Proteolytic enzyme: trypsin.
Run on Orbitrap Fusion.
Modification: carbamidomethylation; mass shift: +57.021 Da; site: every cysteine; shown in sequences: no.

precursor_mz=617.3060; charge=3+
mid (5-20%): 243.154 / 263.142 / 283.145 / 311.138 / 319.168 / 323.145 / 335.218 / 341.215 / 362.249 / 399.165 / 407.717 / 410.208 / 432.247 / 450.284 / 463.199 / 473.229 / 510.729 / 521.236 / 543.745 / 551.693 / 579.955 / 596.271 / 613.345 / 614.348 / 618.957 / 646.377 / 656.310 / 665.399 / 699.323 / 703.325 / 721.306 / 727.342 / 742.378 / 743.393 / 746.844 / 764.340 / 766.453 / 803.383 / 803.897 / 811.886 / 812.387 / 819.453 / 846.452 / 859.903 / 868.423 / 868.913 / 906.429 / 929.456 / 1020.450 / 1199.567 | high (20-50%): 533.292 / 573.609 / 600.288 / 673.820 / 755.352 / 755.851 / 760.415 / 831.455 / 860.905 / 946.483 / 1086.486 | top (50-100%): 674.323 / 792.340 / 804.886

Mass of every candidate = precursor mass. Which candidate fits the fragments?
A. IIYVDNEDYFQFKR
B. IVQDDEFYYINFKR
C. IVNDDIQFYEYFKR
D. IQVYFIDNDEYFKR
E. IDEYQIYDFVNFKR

Best fit: D
Matches among the b and y ions: 3 for A, 4 for B, 4 for C, 12 for D and 2 for E.

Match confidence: 99%
Fragment assignments: 804.886 [y12++] | 674.323 [y10++ isotope] | 673.820 [y10++] | 755.851 [y11++ isotope] | 755.352 [y11++] | 600.288 [y9++] | 1086.486 [y8] | 868.913 [y13++] | 543.745 [y8++] | 859.903 [y13-H2O++] | 1199.567 [y9] | 450.284 [y3] | 410.208 [int. VYF] | 613.345 [y4] | 746.844 [y11-NH3++] | 341.215 [b3] | 742.378 [y5]